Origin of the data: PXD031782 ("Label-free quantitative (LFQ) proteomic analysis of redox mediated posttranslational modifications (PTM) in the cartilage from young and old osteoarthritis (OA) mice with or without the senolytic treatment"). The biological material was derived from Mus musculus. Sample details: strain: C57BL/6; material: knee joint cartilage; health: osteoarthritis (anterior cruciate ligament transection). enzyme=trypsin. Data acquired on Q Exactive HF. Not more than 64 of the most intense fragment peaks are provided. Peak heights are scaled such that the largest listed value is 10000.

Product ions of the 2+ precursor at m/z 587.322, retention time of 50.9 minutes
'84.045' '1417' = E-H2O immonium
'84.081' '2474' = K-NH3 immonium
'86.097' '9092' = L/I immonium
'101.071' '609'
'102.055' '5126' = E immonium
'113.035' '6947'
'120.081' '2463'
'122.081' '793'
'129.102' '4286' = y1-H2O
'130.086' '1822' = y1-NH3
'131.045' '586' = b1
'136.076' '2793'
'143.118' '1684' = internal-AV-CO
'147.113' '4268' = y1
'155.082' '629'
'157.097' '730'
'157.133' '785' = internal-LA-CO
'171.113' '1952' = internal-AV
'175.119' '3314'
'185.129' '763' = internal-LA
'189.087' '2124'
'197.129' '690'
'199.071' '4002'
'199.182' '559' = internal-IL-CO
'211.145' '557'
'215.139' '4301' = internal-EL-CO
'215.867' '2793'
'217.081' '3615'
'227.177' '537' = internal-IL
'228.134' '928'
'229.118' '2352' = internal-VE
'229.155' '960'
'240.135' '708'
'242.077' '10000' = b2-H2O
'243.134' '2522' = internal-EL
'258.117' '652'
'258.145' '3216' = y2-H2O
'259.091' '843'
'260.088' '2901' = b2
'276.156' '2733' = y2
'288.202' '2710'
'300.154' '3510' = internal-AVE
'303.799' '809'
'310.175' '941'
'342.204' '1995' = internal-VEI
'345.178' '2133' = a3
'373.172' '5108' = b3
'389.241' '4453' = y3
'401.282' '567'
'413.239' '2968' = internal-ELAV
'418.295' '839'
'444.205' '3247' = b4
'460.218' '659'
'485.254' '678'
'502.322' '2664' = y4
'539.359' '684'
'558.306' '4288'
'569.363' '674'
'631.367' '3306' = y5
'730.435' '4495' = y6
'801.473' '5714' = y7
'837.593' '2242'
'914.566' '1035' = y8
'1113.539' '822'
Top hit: [Carbamyl]-SELAVEILEK
Confidence in the match: 0.90
Molecular formula: C51H88N12O19; Matched intensity: 67%; Cleavages seen: 9 of 9; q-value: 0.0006; From protein: Myomesin-1 (Myom1, Q62234); Protein's organism: Mus musculus; Neutral mass: 1172.629 Da; Residues whose order the peaks leave open: none